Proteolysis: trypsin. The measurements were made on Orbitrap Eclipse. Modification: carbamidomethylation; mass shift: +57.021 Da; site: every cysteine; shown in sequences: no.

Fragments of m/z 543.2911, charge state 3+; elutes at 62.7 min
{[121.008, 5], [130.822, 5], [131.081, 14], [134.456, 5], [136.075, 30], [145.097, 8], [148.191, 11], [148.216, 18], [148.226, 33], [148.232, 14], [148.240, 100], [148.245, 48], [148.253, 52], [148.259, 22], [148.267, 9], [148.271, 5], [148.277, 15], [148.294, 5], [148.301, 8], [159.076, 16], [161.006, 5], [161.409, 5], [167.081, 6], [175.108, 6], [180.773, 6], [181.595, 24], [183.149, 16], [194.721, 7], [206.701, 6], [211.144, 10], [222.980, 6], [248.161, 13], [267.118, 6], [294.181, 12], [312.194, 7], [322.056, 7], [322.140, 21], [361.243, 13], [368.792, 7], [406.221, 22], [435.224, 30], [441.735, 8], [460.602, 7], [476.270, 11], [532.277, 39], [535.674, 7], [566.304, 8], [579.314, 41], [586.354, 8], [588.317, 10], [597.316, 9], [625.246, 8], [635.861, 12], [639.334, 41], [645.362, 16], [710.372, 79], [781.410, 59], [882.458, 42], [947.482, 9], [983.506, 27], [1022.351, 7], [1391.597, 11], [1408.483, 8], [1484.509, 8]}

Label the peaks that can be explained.
248.16 -> y(2) +TK; 361.24 -> y(3) +L; 476.27 -> y(4) +D; 639.33 -> y(5) +Y; 710.37 -> y(6) +A; 781.41 -> y(7) +A; 882.46 -> y(8) +T; 441.74 -> y(8)++; 983.51 -> y(9) +T; 159.08 -> b(2) +TG; 322.14 -> b(3) +Y; 435.22 -> b(4) +L; 532.28 -> b(5) +P; 645.36 -> b(6) +I; 588.32 -> y(11)-H2O++; 131.08 -> a(2); 183.15 -> internal LP-CO; 211.14 -> internal LP; 294.18 -> internal PIT-H2O; 312.19 -> internal PIT; 136.08 -> immonium Y

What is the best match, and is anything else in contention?
TGYLPITTAAYDLTK
How sure: 99%
Next best: none close

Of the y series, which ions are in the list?
y2, y3, y4, y5, y6, y7, y8 and y9.

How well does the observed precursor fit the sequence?
m/z (calc) = 543.2908; error = +0.6 ppm.

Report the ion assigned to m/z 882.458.
m/z: 882.458 | Ion: y(8) | Description: the last 8 residues (TAAYDLTK), charge 1+